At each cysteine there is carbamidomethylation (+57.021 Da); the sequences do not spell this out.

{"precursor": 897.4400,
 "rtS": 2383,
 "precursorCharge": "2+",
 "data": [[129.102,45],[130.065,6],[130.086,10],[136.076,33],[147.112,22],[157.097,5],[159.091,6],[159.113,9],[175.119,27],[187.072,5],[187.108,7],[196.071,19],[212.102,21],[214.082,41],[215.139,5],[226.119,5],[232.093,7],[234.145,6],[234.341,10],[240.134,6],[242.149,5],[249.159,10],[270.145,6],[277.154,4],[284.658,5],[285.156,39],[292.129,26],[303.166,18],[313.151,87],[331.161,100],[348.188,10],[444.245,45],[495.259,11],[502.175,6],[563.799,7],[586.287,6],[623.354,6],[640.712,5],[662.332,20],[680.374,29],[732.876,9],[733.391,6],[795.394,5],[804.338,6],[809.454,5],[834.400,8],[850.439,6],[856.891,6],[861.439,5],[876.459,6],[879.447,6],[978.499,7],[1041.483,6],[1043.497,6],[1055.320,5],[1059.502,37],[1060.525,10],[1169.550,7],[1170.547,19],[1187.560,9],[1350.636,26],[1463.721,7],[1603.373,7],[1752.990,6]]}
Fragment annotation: 147.112 = y1 +K; 234.145 = y2 +S; 348.188 = y3 +N; 495.259 = y4 +F; 623.354 = y5 +K; 680.374 = y6 +G; 795.394 = y7 +D; 1059.502 = y9 +YT; 1187.560 = y10 +Q; 1350.636 = y11 +Y; 1463.721 = y12 +L; 232.093 = b2 +(+43.01)-TS; 331.161 = b3 +V; 444.245 = b4 +L; 129.102 = y1-H2O; 130.086 = y1-NH3; 1041.483 = y9-H2O; 1169.550 = y10-H2O; 1170.547 = y10-NH3; 214.082 = b2-H2O; 313.151 = b3-H2O; 303.166 = a3; 159.113 = int SV-CO; 187.108 = int SV; 249.159 = int LY-CO; 277.154 = int LY; 292.129 = int YQ; 136.076 = immonium Y
Putative peptide: (+43.01)-TSVLYQYTDGKFNSK
Conf.: 99%
Not ruled out: -
Chemical formula: C80H120N20O27 | Precursor error: +1.3 ppm | Share of listed intensity explained: 67% | Organism: Homo sapiens | Neutral mass: 1792.865 Da | Order taken from the database: T1-S2, Y7-T8

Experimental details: This sample is of Homo sapiens origin. Sample conditions: material: lung tissue; clinical group: lung squamous cell carcinoma tumor; method: label-free LC-MS/MS, Q Exactive, basic reversed-phase fractionation; fraction: bRPLC fraction 11. Protein digestion was performed with trypsin. The peptide ions were fragmented by HCD.